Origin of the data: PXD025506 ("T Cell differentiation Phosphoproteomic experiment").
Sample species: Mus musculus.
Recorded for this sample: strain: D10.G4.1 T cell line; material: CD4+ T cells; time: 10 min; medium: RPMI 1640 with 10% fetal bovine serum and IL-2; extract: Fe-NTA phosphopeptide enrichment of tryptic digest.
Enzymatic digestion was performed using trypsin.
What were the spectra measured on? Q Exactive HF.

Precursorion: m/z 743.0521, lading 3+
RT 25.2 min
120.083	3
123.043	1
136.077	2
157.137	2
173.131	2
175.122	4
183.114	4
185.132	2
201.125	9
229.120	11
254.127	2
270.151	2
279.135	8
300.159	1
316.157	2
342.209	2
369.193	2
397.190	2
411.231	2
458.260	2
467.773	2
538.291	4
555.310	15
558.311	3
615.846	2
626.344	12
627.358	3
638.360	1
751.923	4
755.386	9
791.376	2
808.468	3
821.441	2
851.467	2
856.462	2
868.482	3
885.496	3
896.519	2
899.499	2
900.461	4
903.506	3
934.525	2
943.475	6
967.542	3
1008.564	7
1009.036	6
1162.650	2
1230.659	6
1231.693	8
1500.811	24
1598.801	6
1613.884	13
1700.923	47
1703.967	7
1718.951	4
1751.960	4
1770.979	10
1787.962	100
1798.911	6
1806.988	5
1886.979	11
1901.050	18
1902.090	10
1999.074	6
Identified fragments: 175.122 = y(1) +R, 458.260 = y(3) +PW, 555.310 = y(4) +P, 626.344 = y(5) +A, 755.386 = y(6) +E, 868.482 = y(7) +I, 967.542 = y(8) +V, 1598.801 = y(13), 1798.911 = y(15) +SL, 943.475 = y(16)^2 +S, 229.120 = b(2) +LD, 899.499 = b(8), 369.193 = y(6)-H2O^2, 1230.659 = y(11)-H3PO4, 615.846 = y(11)-H3PO4^2, 1500.811 = y(13)-H3PO4, 1613.884 = y(14)-H3PO4, 1700.923 = y(15)-H3PO4, 1787.962 = y(16)-H3PO4, 1901.050 = y(17)-H3PO4, 411.231 = b(4)-H2O, 201.125 = a(2)
Best candidate: LDISSLNRPPS(ph)VIEAPPWR [98%]
Mass error: +6.6 ppm
Intensity explained: 65%
Backbone bonds with an ion: 12 of 18
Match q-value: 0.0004
Protein's organism: Mus musculus
Residues the ladder does not order: L1-D2, S5-L6, N7-R8, P9-S11, P17-W18